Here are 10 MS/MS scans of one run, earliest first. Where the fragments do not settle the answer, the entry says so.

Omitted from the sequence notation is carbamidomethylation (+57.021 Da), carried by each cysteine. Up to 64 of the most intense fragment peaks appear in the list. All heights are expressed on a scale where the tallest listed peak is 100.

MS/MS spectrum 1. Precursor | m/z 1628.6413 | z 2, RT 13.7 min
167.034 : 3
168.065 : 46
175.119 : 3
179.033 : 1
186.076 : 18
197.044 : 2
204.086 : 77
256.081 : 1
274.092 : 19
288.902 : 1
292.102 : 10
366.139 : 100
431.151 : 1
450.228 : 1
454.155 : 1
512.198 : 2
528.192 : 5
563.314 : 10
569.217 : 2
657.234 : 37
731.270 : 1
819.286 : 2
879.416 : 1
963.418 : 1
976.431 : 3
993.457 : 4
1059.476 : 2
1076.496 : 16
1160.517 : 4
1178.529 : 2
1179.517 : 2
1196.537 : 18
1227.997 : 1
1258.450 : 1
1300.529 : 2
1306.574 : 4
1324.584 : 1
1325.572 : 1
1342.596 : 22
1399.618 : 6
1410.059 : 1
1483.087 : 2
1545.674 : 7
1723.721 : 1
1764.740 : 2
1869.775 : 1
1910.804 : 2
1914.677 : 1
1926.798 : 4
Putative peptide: N[+2262.8143]NSDISSTR, fairly high, 90%
Mass error: +0.4 ppm
Backbone bonds with an ion: 4 of 8
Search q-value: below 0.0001
Precursor neutral mass: 3255.268 Da
Stretches of unproven order: N2-D4, S6-T8
Fragment assignments: 168.07: HexNAc-2H2O oxonium, 175.12: y1, 186.08: HexNAc-H2O oxonium, 204.09: HexNAc oxonium, 274.09: NeuAc-H2O oxonium, 292.10: NeuAc oxonium, 366.14: HexHexNAc oxonium, 431.15: b4, 450.23: y4, 512.20: HexHexNAcFuc oxonium, 528.19: Hex2HexNAc oxonium, 563.31: y5, 657.23: HexHexNAcNeuAc oxonium, 879.42: y8, 993.46: Y0, 1196.54: Y1, 1342.60: Y1+Fuc, 1399.62: Y2, 1545.67: Y2+Fuc, 1723.72: Y4

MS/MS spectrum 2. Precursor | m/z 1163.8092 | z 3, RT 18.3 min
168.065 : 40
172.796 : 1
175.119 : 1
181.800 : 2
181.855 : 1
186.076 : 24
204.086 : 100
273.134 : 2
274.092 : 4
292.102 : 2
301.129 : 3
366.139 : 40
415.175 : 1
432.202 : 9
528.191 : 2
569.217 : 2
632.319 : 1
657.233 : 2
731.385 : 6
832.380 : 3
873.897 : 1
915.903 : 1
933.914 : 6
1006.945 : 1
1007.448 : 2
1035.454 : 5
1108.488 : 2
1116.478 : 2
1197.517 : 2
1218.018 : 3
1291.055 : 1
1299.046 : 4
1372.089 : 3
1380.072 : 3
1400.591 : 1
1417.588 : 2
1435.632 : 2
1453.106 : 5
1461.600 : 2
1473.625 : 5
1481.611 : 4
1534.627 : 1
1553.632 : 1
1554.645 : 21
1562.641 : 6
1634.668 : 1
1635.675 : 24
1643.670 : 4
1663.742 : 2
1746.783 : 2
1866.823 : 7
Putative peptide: HYTNSSQDVTVPCR, glycosylated (about 1826 Da of glycan, composition uncertain), fairly high, 90%
Precursor neutral mass: 3488.406 Da
Fragment assignments: 168.07: HexNAc-2H2O oxonium, 175.12: y1, 186.08: HexNAc-H2O oxonium, 204.09: HexNAc oxonium, 273.13: a2, 301.13: b2, 366.14: HexHexNAc oxonium, 415.18: y3-NH3, 432.20: y3, 528.19: Hex2HexNAc oxonium, 632.32: y5, 731.39: y6, 832.38: Y0++, 933.91: Y1++, 1035.45: Y2++, 1197.52: Y4++, 1663.74: Y0, 1866.82: Y1

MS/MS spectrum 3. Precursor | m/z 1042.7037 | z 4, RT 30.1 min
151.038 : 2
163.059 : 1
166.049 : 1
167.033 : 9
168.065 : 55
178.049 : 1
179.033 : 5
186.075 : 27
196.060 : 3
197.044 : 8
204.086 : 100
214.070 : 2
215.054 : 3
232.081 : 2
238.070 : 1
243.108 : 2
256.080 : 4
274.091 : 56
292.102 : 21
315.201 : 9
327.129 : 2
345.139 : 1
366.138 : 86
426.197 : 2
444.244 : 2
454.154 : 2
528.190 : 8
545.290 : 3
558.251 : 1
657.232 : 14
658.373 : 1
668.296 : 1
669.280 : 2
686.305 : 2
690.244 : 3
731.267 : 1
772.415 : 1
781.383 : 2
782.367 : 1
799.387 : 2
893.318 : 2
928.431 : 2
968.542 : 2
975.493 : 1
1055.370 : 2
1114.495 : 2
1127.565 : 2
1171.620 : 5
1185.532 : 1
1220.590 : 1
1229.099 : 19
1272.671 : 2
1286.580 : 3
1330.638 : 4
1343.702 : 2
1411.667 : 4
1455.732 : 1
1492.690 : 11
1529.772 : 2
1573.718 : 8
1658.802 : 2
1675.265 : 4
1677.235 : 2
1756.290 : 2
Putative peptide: ADGTVNQIEGEATPVN[+1913.6770]LTEPAK, fairly high, 90%
Mass error: -0.9 ppm
Backbone bonds with an ion: 13 of 21
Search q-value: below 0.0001
Precursor neutral mass: 4166.786 Da
Stretches of unproven order: A1-T4, V5-N6, G10-E11, P14-V15, P20-K22
Fragment assignments: 168.07: HexNAc-2H2O oxonium, 186.08: HexNAc-H2O oxonium, 204.09: HexNAc oxonium, 243.11: int(NQ), 274.09: NeuAc-H2O oxonium, 292.10: NeuAc oxonium, 315.20: y3, 327.13: b4-H2O, 345.14: b4, 366.14: HexHexNAc oxonium, 426.20: b5-H2O, 444.24: y4, 528.19: Hex2HexNAc oxonium, 545.29: y5, 558.25: b6, 657.23: HexHexNAcNeuAc oxonium, 658.37: y6, 668.30: b7-H2O, 669.28: b7-NH3, 686.31: b7, 772.42: y7, 781.38: b8-H2O, 782.37: b8-NH3, 799.39: b8, 928.43: b9, 968.54: y9, 1114.50: b11, 1127.57: Y0++, 1185.53: b12, 1229.10: Y1++, 1286.58: b13, 1330.64: Y2++, 1411.67: Y3++, 1455.73: y14, 1492.69: Y4++, 1573.72: Y5++

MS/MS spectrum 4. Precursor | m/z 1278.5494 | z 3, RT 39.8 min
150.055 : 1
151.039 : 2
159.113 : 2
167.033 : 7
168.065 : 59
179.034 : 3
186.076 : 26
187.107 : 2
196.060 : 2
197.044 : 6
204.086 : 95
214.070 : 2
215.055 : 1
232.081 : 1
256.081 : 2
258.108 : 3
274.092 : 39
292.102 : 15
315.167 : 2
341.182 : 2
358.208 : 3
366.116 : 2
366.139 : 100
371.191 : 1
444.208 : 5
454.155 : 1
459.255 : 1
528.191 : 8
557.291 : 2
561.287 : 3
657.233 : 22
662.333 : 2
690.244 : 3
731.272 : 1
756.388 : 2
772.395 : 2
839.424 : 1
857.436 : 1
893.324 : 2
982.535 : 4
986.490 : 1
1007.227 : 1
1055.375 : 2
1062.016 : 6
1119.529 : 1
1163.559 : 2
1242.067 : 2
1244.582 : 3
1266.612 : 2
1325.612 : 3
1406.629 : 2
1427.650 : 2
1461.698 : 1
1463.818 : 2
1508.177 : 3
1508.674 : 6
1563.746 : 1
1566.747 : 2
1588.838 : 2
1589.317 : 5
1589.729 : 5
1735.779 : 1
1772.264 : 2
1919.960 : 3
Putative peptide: SVQEIQATFFYFTPN[+1913.6770]K, fairly high, 90%
Mass error: +0.7 ppm
Backbone bonds with an ion: 8 of 15
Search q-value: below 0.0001
Precursor neutral mass: 3832.626 Da
Stretches of unproven order: S1-V2, Q6-A7, F9-F12, P14-K16
Fragment assignments: 159.11: a2, 168.07: HexNAc-2H2O oxonium, 186.08: HexNAc-H2O oxonium, 187.11: b2, 204.09: HexNAc oxonium, 258.11: int(QE), 274.09: NeuAc-H2O oxonium, 292.10: NeuAc oxonium, 315.17: b3, 341.18: y3-NH3, 358.21: y3, 366.14: HexHexNAc oxonium, 371.19: int(QEI), 444.21: b4, 459.26: y4, 528.19: Hex2HexNAc oxonium, 557.29: b5, 657.23: HexHexNAcNeuAc oxonium, 756.39: b7, 839.42: b8-H2O, 857.44: b8, 986.49: b9-H2O, 1062.02: Y1++, 1163.56: Y2++, 1244.58: Y3++, 1325.61: Y4++, 1406.63: Y5++, 1461.70: b12, 1919.96: Y0

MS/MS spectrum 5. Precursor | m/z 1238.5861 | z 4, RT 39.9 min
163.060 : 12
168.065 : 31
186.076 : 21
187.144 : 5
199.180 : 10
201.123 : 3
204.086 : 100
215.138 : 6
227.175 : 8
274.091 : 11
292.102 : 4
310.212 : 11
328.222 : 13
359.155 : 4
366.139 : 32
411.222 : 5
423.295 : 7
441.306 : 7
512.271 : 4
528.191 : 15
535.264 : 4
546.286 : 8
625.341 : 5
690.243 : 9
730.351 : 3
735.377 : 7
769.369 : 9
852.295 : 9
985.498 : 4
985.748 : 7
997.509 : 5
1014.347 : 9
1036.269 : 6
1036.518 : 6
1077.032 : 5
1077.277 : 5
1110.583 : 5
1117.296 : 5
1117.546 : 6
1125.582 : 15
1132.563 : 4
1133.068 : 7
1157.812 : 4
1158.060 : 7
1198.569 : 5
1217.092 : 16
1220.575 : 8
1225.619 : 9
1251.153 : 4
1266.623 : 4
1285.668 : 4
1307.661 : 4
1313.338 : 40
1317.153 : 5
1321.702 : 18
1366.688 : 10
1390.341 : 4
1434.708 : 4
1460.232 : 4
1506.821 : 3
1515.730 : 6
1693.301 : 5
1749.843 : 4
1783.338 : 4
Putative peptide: no confident match
Precursor neutral mass: 4950.315 Da

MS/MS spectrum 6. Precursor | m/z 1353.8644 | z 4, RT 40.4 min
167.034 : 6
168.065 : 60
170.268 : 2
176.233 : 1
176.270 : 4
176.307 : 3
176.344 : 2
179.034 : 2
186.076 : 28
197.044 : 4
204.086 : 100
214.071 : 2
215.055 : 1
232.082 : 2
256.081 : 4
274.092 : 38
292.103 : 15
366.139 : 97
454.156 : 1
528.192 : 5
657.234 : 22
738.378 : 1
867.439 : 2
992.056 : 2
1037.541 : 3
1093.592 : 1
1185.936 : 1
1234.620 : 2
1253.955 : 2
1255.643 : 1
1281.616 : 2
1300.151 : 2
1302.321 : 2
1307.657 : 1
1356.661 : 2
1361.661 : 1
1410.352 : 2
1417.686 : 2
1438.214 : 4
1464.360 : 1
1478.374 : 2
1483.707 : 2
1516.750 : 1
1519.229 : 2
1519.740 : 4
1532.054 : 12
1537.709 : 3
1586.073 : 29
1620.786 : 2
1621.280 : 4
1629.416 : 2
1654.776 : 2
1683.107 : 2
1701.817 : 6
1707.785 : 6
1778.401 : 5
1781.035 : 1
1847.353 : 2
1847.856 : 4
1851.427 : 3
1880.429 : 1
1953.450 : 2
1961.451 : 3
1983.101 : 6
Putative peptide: unidentified
Precursor neutral mass: 5411.428 Da

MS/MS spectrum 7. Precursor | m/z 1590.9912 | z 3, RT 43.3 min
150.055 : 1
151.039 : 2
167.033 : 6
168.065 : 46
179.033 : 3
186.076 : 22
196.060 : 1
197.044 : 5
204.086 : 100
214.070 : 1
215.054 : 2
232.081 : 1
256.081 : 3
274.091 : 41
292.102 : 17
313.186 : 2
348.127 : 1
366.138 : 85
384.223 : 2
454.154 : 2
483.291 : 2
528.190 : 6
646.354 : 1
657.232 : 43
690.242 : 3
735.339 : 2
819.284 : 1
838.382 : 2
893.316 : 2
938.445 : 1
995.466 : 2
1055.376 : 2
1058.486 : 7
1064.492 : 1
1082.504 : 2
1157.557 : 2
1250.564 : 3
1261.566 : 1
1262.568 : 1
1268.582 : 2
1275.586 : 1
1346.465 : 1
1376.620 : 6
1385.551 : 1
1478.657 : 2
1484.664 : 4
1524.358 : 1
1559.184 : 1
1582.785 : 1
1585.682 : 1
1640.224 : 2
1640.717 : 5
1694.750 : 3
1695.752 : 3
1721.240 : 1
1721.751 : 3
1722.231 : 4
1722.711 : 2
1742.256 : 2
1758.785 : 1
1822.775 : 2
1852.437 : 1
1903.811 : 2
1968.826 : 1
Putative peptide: ALQAVYSMMSWPDDVPPEGWNR with an N-glycan of about 2222 Da, composition not settled, fairly high, 90%
Precursor neutral mass: 4769.952 Da
Fragment assignments: 168.07: HexNAc-2H2O oxonium, 186.08: HexNAc-H2O oxonium, 204.09: HexNAc oxonium, 274.09: NeuAc-H2O oxonium, 292.10: NeuAc oxonium, 313.19: b3, 366.14: HexHexNAc oxonium, 384.22: b4, 483.29: b5, 528.19: Hex2HexNAc oxonium, 646.35: b6, 657.23: HexHexNAcNeuAc oxonium, 838.38: y7-NH3, 995.47: b9, 1064.49: b10-H2O, 1082.50: b10, 1250.56: b11-H2O, 1268.58: b11, 1376.62: Y1++, 1559.18: Y3++, 1640.22: Y4++, 1640.72: Y4++ 13C, 1694.75: b15, 1695.75: b15 13C, 1721.24: Y5++, 1721.75: Y5++ 13C, 1903.81: y16

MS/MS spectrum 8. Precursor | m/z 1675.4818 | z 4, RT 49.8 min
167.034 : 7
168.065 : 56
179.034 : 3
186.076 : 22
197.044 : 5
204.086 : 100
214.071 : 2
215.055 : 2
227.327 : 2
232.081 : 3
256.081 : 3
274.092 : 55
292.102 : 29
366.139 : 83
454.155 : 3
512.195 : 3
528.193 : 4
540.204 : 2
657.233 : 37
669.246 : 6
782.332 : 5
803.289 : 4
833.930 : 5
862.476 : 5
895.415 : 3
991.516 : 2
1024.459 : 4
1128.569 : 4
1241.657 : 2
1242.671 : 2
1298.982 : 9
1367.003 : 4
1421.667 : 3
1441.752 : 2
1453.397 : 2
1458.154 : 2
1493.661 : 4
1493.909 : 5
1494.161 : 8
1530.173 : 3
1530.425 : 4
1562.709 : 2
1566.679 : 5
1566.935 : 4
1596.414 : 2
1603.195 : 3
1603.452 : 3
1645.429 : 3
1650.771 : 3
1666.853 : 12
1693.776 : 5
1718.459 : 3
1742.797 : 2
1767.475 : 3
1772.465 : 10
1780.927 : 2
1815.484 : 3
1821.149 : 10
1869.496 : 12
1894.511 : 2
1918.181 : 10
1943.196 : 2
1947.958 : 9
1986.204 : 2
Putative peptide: not identified
Precursor neutral mass: 6697.898 Da

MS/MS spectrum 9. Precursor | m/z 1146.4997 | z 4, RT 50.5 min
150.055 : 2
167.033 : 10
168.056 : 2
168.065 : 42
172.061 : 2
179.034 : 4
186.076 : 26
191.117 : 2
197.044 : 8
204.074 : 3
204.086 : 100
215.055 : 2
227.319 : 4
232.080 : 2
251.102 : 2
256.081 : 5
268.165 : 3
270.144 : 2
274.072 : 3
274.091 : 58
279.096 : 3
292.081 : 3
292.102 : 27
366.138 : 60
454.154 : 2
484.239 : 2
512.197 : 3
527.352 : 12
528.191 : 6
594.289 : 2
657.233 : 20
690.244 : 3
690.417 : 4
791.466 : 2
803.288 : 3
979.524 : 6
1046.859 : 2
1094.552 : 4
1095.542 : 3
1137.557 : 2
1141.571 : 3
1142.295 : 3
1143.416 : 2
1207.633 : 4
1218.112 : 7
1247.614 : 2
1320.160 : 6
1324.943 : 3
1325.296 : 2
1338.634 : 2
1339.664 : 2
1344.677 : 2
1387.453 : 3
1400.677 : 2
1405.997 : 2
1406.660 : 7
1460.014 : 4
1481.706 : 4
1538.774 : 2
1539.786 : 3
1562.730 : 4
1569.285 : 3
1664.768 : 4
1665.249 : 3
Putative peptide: AFITN[+2350.8304]FSMIIDGMTYPGIIK, fairly high, 90%
Mass error: +0.5 ppm
Backbone bonds with an ion: 7 of 19
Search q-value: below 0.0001
Precursor neutral mass: 4581.970 Da
Stretches of unproven order: A1-F6, S7-I9, G12-M13, P16-K20
Fragment assignments: 168.07: HexNAc-2H2O oxonium, 186.08: HexNAc-H2O oxonium, 191.12: a2, 204.09: HexNAc oxonium, 268.17: int(PGI), 274.09: NeuAc-H2O oxonium, 292.10: NeuAc oxonium, 366.14: HexHexNAc oxonium, 512.20: HexHexNAcFuc oxonium, 527.35: y5, 528.19: Hex2HexNAc oxonium, 657.23: HexHexNAcNeuAc oxonium, 690.42: y6, 791.47: y7, 979.52: y9, 1094.55: y10, 1207.63: y11, 1218.11: Y1++, 1400.68: Y3++, 1481.71: Y4++, 1538.77: y14, 1539.79: y14 13C, 1562.73: Y5++

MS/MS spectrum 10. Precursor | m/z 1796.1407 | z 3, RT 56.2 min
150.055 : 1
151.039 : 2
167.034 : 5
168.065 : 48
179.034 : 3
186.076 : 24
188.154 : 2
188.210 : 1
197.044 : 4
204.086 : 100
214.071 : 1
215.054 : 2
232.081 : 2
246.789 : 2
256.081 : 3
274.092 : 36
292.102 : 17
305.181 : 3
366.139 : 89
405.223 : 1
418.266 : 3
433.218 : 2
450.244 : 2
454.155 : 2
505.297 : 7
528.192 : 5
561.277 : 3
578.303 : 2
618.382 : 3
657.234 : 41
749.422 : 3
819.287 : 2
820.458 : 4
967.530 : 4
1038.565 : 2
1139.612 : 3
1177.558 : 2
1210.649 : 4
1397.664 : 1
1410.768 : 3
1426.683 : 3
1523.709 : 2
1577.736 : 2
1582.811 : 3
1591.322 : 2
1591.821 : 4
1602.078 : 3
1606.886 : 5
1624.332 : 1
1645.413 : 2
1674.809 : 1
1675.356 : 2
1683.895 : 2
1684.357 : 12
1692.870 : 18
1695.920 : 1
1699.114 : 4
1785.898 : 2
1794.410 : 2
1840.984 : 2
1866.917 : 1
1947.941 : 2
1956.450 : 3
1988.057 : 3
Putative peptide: QLAHQSN[+2204.7724]STNIFFSPVSIATAFAMLSLGTK, fairly high, 90%
Mass error: +0.0 ppm
Backbone bonds with an ion: 16 of 29
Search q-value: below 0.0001
Precursor neutral mass: 5385.400 Da
Stretches of unproven order: Q1-H4, S6-I11, F13-S14, P15-V16, S17-I18, G28-K30
Fragment assignments: 168.07: HexNAc-2H2O oxonium, 186.08: HexNAc-H2O oxonium, 204.09: HexNAc oxonium, 274.09: NeuAc-H2O oxonium, 292.10: NeuAc oxonium, 305.18: y3, 366.14: HexHexNAc oxonium, 418.27: y4, 433.22: b4-NH3, 450.24: b4, 505.30: y5, 528.19: Hex2HexNAc oxonium, 561.28: b5-NH3, 578.30: b5, 618.38: y6, 657.23: HexHexNAcNeuAc oxonium, 749.42: y7, 820.46: y8, 967.53: y9, 1038.57: y10, 1139.61: y11, 1177.56: b11-NH3, 1210.65: y12, 1410.77: y14, 1591.32: Y0++, 1591.82: Y0++ 13C, 1606.89: y16, 1692.87: Y1++, 1794.41: Y2++, 1840.98: y18, 1956.45: Y4++, 1988.06: y19

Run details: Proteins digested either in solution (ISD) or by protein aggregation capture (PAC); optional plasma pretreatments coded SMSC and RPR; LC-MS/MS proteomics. Recorded for this sample: material: plasma. Protease used: trypsin. Ions fragmented via HCD.